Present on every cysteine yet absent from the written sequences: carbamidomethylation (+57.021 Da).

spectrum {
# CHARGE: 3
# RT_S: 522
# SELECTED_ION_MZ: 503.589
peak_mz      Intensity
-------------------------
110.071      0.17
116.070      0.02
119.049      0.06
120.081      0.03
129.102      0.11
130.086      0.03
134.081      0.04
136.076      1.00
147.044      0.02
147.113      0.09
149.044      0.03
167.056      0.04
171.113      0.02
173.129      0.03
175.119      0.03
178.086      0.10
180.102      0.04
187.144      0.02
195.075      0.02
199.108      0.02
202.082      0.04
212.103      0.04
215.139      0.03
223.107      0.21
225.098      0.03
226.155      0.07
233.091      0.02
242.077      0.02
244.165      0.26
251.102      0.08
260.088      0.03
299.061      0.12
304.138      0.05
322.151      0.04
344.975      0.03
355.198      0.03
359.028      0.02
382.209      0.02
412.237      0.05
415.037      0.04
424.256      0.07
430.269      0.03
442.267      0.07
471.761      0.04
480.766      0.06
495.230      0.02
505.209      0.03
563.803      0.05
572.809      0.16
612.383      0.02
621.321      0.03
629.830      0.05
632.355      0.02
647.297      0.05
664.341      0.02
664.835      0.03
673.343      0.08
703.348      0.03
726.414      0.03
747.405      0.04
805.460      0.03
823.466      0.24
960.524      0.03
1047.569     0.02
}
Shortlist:
1) YSNPSHPNGLPTPK, 99%
Mods: none; Monoisotopic mass: 1507.7419 Da; Share of listed intensity explained: 77%; Backbone bonds with an ion: 9 of 13; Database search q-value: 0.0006; Source protein: Crystal protein (cryS, P21837); Residues: 483-496; Taxon: Dictyostelium discoideum; Measured neutral mass: 1507.745 Da; Residues whose order the peaks leave open: P4-S5, N8-L10, P11-T12
Peak identities: {"110.07": "imm(H)", "129.10": "y1-H2O", "130.09": "y1-NH3", "136.08": "imm(Y)", "147.11": "y1", "171.11": "internal GL", "199.11": "internal PT", "202.08": "internal SN", "212.10": "internal NP", "223.11": "a2", "225.10": "internal SH", "226.16": "y2-H2O", "233.09": "b2-H2O", "244.17": "y2", "251.10": "b2", "304.14": "internal PSH-H2O", "322.15": "internal PSH", "355.20": "y7-NH3++", "382.21": "y11+++", "412.24": "y8++", "424.26": "y4-H2O", "442.27": "y4", "471.76": "y9-H2O++", "480.77": "y9++", "563.80": "y11-H2O++", "572.81": "y11++", "621.32": "y12-NH3++", "629.83": "y12++", "664.34": "y13-H2O++", "664.84": "y13-NH3++", "673.34": "y13++", "726.41": "y7", "805.46": "y8-H2O", "823.47": "y8", "960.52": "y9"}

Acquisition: The study's record names Dictyostelium discoideum and Salmonella enterica subsp. enterica serovar Typhimurium str. 14028S. Recorded for this sample: fraction: gel slice 4. Proteins were digested with trypsin. The mass spectrometer used was Q Exactive, with HCD as the fragmentation method.